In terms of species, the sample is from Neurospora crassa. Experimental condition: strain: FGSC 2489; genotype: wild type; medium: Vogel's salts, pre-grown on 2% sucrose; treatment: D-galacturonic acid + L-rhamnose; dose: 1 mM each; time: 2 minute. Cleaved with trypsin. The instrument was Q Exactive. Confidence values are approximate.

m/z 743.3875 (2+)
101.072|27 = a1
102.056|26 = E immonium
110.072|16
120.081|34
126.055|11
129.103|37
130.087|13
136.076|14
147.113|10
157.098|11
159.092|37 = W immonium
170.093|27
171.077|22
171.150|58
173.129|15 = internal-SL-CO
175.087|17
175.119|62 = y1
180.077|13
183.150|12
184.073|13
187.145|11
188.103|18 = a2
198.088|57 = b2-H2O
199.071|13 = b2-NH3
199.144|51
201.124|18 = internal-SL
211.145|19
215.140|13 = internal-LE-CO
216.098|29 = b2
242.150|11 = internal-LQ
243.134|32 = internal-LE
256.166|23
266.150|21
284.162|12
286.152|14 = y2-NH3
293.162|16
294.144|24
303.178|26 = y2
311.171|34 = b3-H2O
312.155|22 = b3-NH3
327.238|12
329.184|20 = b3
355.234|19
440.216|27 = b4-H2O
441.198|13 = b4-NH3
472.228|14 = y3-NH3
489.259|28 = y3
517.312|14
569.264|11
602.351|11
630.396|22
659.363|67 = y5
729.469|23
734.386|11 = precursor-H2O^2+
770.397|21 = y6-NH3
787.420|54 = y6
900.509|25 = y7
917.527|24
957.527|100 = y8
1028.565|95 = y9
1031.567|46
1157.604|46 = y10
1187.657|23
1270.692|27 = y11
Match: QSLEAGLQGLWQR
Chance of being right: 90%
Could also be: none
Formula: C65H104N20O20
Precursor error: -8.8 ppm
Bonds covered: 10 of 12
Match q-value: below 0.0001
Protein: Small ribosomal subunit protein mS26 (pet123, Q7SHR9)
Location: 133-145
Neutral mass: 1484.760 Da